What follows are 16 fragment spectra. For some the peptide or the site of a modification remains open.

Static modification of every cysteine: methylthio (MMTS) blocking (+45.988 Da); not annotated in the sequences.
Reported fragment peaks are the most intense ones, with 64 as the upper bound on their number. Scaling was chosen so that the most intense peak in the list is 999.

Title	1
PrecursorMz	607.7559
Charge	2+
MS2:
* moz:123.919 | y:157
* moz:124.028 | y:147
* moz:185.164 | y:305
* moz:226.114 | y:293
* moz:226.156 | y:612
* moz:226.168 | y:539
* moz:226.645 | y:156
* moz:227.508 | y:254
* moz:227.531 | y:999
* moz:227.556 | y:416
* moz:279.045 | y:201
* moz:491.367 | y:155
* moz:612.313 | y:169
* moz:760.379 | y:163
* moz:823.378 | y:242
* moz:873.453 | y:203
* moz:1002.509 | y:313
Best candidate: CEIPSEEFSK [weak]
Neutral mass: 1213.497 Da
Peak labels: 279.045 b2; 823.378 y7

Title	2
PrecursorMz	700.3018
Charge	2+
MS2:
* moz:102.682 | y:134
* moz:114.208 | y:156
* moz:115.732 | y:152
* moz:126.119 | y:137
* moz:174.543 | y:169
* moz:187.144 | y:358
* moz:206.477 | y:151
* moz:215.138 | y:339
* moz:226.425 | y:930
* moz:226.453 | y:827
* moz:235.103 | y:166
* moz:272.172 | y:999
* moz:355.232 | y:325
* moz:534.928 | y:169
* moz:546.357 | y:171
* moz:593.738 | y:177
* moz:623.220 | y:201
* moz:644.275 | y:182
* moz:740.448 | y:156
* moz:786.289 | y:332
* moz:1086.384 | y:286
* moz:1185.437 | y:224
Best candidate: TLVDNAYSCDPR [strong]
Mods: only the fixed ones
Elemental formula: C57H90N16O21S2
Calculated mass: 1398.5908 Da
From protein: DnaJ homolog subfamily C member 2 (DNAJC2, Q99543)
Species: Homo sapiens
Neutral mass: 1398.589 Da
Peak labels: 187.144 a2; 215.138 b2; 272.172 y2; 623.220 y5; 786.289 y6; 1086.384 y9

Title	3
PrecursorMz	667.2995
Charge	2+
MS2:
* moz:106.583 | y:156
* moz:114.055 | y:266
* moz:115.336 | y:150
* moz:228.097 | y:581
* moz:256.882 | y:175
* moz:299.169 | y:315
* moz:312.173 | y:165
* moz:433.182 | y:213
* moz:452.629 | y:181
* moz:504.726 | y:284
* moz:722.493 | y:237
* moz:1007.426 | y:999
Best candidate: (ac)-ANVPWAEVCEK [strong]
Mods: acetylation on the N-terminus
Elemental formula: C58H88N14O18S2
Calculated mass: 1332.5842 Da
From protein: KIF-binding protein (KIFBP, Q96EK5)
Species: Homo sapiens
Neutral mass: 1332.584 Da
Peak labels: 114.055 b1; 228.097 b2; 299.169 a3; 1007.426 y8

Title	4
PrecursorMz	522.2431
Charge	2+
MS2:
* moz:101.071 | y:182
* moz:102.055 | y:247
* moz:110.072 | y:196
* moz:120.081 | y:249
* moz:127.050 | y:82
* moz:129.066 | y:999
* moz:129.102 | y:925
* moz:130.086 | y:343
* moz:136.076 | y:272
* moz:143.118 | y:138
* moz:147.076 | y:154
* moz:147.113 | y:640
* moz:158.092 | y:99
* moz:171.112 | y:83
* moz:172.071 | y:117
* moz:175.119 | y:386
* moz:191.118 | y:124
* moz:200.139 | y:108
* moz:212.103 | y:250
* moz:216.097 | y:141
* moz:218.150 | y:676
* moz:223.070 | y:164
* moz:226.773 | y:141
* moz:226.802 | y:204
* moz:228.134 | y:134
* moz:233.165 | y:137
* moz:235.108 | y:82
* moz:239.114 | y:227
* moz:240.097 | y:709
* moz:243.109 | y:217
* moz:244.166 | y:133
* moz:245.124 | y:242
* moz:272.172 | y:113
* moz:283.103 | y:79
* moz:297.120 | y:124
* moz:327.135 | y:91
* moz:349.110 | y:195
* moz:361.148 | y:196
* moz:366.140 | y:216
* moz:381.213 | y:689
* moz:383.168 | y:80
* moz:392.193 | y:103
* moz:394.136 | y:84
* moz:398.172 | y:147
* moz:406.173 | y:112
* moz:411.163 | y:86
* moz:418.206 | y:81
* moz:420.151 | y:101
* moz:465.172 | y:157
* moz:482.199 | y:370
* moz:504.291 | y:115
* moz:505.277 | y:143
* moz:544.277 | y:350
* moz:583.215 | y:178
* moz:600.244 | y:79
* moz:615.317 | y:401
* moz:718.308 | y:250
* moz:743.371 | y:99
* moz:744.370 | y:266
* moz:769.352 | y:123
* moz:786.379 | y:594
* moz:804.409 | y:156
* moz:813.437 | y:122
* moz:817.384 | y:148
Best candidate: EQGNAYYAK [very strong]
Mods: none
Elemental formula: C46H66N12O16
Calculated mass: 1042.4720 Da
From protein: DnaJ homolog subfamily C member 7 (DNAJC7, Q99615)
Species: Homo sapiens
Neutral mass: 1042.472 Da
Peak labels: 101.071 imm(Q); 102.055 a1; 129.102 y1-H2O; 130.086 y1-NH3; 136.076 imm(Y); 147.113 y1; 200.139 y2-H2O; 218.150 y2; 240.097 b2-H2O; 243.109 internal GNA; 297.120 b3-H2O; 381.213 y3; 398.172 internal AYY; 406.173 internal GNAY; 411.163 b4-H2O; 482.199 b5-H2O; 544.277 y4; 615.317 y5; 769.352 y7-NH3; 786.379 y7

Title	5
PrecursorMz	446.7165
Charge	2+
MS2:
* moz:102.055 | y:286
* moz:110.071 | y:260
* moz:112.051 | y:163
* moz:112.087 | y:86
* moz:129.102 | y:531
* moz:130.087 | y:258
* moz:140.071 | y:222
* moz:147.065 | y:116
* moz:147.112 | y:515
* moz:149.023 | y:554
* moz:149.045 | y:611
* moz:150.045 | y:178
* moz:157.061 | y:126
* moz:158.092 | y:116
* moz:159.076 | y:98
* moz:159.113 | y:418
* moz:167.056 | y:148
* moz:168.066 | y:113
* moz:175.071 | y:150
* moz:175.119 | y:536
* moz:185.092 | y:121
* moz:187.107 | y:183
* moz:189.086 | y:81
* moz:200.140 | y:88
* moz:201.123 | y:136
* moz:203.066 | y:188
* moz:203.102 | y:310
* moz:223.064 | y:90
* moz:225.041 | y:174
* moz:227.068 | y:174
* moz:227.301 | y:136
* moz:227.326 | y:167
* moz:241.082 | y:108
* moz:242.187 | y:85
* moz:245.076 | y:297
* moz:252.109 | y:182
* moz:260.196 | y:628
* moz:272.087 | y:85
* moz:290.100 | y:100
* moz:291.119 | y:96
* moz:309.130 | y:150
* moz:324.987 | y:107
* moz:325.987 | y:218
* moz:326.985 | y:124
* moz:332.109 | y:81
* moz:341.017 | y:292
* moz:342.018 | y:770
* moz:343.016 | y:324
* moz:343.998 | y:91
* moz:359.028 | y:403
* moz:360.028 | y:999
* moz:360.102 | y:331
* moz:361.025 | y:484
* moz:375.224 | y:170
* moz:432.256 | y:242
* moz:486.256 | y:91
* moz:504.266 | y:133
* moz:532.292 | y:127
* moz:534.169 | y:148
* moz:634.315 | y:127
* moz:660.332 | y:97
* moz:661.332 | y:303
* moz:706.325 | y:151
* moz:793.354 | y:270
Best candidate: VSSDEDLK [very strong]
Mods: none
Elemental formula: C36H61N9O17
Calculated mass: 891.4185 Da
From protein: Sorting nexin-5 (SNX5, Q9Y5X3)
Species: Homo sapiens
Neutral mass: 891.418 Da
Peak labels: 102.055 imm(E); 129.102 y1-H2O; 130.087 y1-NH3; 147.112 y1; 159.113 a2; 187.107 b2; 242.187 y2-H2O; 260.196 y2; 375.224 y3; 486.256 y4-H2O; 504.266 y4; 706.325 y6; 793.354 y7

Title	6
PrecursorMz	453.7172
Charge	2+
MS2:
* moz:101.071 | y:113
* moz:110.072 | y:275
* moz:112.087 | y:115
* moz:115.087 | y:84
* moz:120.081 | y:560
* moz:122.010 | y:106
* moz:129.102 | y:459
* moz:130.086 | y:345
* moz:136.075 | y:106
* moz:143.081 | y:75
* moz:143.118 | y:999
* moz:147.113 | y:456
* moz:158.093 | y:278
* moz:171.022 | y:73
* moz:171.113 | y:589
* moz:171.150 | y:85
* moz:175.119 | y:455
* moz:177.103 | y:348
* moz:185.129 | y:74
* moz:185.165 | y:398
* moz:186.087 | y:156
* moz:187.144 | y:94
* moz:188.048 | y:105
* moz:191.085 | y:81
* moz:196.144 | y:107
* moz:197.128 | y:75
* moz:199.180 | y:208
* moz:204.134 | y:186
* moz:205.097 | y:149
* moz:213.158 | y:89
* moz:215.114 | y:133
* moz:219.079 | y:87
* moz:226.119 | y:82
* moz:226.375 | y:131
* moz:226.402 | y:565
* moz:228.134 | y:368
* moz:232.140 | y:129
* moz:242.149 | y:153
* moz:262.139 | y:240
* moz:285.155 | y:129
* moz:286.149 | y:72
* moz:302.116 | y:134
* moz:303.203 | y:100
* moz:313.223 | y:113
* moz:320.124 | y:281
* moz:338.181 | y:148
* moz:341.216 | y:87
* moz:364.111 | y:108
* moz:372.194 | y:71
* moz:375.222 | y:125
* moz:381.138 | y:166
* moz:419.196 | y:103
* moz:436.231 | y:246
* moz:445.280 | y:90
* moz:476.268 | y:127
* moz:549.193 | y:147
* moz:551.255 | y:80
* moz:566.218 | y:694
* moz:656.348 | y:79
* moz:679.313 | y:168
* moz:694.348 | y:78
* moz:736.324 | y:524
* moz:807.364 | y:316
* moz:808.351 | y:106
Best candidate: VAGINACGR [very strong]
Mods: only the fixed ones
Elemental formula: C35H63N13O11S2
Calculated mass: 905.4211 Da
From protein: Host cell factor 1 (HCFC1, P51610)
Species: Homo sapiens
Neutral mass: 905.420 Da
Peak labels: 112.087 imm(R-NH3); 143.118 a2; 158.093 y1-NH3; 171.113 b2; 175.119 y1; 215.114 y2-NH3; 228.134 b3; 232.140 y2; 242.149 internal AGI; 285.155 internal GIN; 313.223 a4; 341.216 b4; 364.111 y3-NH3; 381.138 y3; 549.193 y5-NH3; 566.218 y5; 736.324 y7; 807.364 y8

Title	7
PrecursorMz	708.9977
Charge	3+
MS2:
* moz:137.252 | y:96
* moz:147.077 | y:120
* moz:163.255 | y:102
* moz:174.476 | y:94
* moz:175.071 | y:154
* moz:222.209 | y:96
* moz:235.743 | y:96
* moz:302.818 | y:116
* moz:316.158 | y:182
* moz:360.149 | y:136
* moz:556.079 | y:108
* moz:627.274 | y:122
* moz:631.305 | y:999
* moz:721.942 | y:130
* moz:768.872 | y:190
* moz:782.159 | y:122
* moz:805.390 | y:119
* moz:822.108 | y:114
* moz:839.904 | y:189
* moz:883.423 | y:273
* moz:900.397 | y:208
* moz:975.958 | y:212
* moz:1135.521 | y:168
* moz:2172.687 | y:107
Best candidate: SSGQSAQLLSHEPGDPPCLR [strong]
Mods: only the fixed ones
Elemental formula: C87H141N27O31S2
Calculated mass: 2123.9728 Da
From protein: Nuclear pore complex protein Nup93 (NUP93, Q8N1F7)
Species: Homo sapiens
Neutral mass: 2123.971 Da
Peak labels: 147.077 a2; 175.071 b2; 316.158 y5(2+); 360.149 b4; 627.274 y11(2+); 631.305 y5; 839.904 y15(2+); 883.423 y16(2+); 900.397 y8; 975.958 y18(2+)

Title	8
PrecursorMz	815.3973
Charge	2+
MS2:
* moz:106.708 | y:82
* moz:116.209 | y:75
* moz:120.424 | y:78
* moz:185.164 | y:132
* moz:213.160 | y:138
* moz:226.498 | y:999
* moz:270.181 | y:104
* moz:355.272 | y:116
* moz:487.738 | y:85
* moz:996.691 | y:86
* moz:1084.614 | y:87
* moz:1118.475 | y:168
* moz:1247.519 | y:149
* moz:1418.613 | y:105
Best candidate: VIGIECSSISDYAVK [strong]
Mods: only the fixed ones
Elemental formula: C70H116N16O24S2
Calculated mass: 1628.7790 Da
From protein: Protein arginine N-methyltransferase 1 (PRMT1, Q99873)
Species: Homo sapiens
Neutral mass: 1628.780 Da
Peak labels: 185.164 a2; 213.160 b2; 270.181 b3; 1118.475 y10; 1247.519 y11

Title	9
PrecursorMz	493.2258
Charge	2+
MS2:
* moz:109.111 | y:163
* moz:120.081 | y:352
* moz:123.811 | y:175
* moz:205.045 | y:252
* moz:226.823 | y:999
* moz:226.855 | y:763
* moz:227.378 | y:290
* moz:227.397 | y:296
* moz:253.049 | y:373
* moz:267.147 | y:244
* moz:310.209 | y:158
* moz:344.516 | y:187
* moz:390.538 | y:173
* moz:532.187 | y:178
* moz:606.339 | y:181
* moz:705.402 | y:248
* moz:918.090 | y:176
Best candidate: CMVQFVGR [strong]
Mods: only the fixed ones
Elemental formula: C41H68N12O10S3
Calculated mass: 984.4343 Da
From protein: Mitochondrial carrier homolog 1 (MTCH1, Q9NZJ7)
Species: Homo sapiens
Neutral mass: 984.437 Da
Peak labels: 120.081 imm(F); 253.049 a2; 606.339 y5; 705.402 y6

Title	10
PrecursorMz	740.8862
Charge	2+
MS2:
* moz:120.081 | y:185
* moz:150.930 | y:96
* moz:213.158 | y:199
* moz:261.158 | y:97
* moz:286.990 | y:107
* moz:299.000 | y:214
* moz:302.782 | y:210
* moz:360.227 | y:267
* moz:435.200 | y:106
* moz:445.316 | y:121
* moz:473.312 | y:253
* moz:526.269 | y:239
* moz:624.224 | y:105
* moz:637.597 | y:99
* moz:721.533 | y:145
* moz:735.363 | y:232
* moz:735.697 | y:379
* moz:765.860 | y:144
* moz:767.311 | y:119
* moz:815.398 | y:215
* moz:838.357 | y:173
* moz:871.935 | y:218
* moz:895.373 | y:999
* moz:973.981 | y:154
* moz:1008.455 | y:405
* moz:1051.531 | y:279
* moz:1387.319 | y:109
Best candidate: VLFLLGADGGCITR [strong]
Mods: only the fixed ones
Elemental formula: C65H109N17O18S2
Calculated mass: 1479.7578 Da
From protein: NADH-ubiquinone oxidoreductase 75 kDa subunit, mitochondrial (NDUFS1, P28331)
Species: Homo sapiens
Neutral mass: 1479.758 Da
Peak labels: 120.081 imm(F); 213.158 b2; 261.158 internal LF; 360.227 b3; 445.316 a4; 473.312 b4; 767.311 y7; 838.357 y8; 895.373 y9; 1008.455 y10

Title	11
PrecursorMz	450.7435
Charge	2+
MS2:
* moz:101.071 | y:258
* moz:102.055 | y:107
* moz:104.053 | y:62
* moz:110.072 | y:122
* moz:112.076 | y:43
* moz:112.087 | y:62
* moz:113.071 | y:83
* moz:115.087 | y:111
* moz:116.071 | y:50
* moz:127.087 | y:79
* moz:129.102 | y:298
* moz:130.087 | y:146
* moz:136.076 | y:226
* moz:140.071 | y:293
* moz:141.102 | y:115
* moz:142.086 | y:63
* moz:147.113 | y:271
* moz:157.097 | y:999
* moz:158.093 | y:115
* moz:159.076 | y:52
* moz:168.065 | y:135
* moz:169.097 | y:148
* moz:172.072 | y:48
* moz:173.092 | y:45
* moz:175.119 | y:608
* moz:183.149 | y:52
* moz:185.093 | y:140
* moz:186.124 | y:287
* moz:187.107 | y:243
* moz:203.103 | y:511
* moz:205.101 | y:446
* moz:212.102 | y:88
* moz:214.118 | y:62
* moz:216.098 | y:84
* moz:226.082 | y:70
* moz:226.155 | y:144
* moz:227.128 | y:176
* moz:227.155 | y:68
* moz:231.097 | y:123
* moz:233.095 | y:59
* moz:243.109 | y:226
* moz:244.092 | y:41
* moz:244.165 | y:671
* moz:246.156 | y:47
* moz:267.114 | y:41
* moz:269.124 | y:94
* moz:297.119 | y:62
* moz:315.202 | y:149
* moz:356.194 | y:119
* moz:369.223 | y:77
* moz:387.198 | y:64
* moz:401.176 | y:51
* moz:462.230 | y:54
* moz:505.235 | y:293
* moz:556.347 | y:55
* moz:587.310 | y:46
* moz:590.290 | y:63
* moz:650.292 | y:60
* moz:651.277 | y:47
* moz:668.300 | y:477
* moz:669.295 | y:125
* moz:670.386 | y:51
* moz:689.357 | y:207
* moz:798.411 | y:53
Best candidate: TENGALAPK [very strong]
Mods: none
Elemental formula: C38H65N11O14
Calculated mass: 899.4712 Da
From protein: Zinc finger protein 24 (ZNF24, P17028)
Species: Homo sapiens
Neutral mass: 899.472 Da
Peak labels: 102.055 imm(E); 129.102 y1-H2O; 130.087 y1-NH3; 147.113 y1; 203.103 a2; 226.155 y2-H2O; 231.097 b2; 244.165 y2; 315.202 y3; 556.347 y6; 670.386 y7

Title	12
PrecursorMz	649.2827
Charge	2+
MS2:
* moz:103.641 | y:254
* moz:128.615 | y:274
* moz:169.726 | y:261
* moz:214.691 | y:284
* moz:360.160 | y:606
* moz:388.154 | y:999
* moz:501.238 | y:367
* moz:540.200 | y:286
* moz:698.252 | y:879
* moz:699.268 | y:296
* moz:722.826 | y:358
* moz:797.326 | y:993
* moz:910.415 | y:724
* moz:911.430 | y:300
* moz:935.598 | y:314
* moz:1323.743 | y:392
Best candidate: (ac)-MDVLVSECSAR [strong]
Mods: acetylation on the N-terminus
Elemental formula: C51H88N14O19S3
Calculated mass: 1296.5512 Da
From protein: Arginine--tRNA ligase, cytoplasmic (RARS1, P54136)
Species: Homo sapiens
Neutral mass: 1296.551 Da
Peak labels: 360.160 a3; 388.154 b3; 501.238 b4; 698.252 y6; 797.326 y7; 910.415 y8

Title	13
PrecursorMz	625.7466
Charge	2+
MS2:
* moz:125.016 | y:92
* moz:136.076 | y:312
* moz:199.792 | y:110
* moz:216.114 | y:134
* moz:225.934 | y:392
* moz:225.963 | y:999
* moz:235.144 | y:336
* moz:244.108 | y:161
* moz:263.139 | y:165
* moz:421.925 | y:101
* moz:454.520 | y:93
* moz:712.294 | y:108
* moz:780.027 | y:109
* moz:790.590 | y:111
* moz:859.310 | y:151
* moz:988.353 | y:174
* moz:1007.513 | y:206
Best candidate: VYEDWDCFK [strong]
Mods: only the fixed ones
Elemental formula: C57H75N11O17S2
Calculated mass: 1249.4784 Da
From protein: Mini-chromosome maintenance complex-binding protein (MCMBP, Q9BTE3)
Species: Homo sapiens
Neutral mass: 1249.479 Da
Peak labels: 136.076 imm(Y); 235.144 a2; 263.139 b2; 859.310 y6; 988.353 y7

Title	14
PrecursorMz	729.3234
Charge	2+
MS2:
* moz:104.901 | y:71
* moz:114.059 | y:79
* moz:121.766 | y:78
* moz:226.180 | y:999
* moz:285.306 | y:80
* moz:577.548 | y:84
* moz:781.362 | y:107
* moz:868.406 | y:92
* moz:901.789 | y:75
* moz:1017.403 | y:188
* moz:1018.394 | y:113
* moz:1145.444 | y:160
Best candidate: AGALQCSPSDAYTK [strong]
Mods: only the fixed ones
Elemental formula: C60H96N16O22S2
Calculated mass: 1456.6327 Da
From protein: Talin-1 (TLN1, Q9Y490)
Species: Homo sapiens
Neutral mass: 1456.632 Da
Peak labels: 781.362 y7; 868.406 y8; 1017.403 y9; 1145.444 y10

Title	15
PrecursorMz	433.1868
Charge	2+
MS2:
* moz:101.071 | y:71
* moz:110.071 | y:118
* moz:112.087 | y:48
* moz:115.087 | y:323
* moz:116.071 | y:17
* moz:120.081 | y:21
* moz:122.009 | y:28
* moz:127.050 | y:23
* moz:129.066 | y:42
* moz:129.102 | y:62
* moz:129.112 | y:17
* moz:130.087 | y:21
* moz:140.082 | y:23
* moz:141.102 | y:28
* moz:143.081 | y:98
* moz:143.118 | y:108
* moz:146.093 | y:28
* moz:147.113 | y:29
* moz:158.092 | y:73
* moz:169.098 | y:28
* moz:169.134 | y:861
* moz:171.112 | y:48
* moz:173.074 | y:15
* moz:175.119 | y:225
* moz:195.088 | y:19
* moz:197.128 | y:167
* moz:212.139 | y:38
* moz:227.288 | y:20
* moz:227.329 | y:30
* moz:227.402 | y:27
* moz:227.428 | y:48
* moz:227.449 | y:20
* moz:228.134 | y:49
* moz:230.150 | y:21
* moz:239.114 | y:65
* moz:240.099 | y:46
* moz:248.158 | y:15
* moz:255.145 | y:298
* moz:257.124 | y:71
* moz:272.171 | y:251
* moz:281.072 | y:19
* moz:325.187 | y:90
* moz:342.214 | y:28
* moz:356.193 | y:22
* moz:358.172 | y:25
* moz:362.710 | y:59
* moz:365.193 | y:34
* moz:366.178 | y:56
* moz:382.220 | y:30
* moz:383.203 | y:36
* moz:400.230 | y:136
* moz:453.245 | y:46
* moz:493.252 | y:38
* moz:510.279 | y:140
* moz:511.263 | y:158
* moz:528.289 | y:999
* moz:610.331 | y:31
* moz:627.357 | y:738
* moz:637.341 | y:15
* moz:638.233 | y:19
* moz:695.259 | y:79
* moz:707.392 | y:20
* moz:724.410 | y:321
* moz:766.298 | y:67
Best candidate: VAGGCQER [strong]
Mods: only the fixed ones
Elemental formula: C32H56N12O12S2
Calculated mass: 864.3582 Da
From protein: Nischarin (NISCH, Q9Y2I1)
Species: Homo sapiens
Neutral mass: 864.359 Da
Peak labels: 101.071 imm(Q); 112.087 imm(R-NH3); 129.112 imm(R); 143.118 a2; 158.092 y1-NH3; 171.112 b2; 175.119 y1; 228.134 b3; 638.233 y5; 695.259 y6; 766.298 y7

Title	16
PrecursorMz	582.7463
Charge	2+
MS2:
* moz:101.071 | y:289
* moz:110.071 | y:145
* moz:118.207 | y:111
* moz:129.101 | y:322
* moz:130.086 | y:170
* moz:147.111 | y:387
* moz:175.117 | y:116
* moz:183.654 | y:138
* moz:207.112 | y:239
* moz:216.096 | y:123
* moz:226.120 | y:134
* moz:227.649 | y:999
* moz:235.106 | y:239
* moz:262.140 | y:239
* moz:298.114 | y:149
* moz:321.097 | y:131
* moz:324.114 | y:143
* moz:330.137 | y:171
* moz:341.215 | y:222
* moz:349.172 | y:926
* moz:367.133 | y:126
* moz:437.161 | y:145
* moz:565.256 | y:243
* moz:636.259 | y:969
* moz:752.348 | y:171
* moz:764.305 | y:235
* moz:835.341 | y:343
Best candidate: NSQAQPSQCR [very strong]
Mods: only the fixed ones
Elemental formula: C43H73N17O17S2
Calculated mass: 1163.4812 Da
From protein: Methionyl-tRNA formyltransferase, mitochondrial (MTFMT, Q96DP5)
Species: Homo sapiens
Neutral mass: 1163.478 Da
Peak labels: 101.071 imm(Q); 175.117 y1; 324.114 y2; 330.137 b3; 636.259 y5; 764.305 y6; 835.341 y7

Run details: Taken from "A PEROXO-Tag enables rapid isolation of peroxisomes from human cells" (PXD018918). Species sampled: Homo sapiens. The study introduces a peroxisome-targeted 3XHA epitope tag (PEROXO-Tag) and an anti-HA immunoprecipitation workflow for rapid isolation of peroxisomes from HEK293T cells, characterised by proteomics. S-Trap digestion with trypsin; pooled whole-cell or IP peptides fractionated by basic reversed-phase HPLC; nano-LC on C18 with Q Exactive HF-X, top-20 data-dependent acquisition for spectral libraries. Recorded for this sample: strain: HEK293T; material: whole-cell lysate; extract: none (whole-cell digest); pool: Control-PEROXO and HA-PEROXO cells combined, high pH fractionated. Proteins were proteolysed with trypsin. The mass spectrometer was Q Exactive HF-X.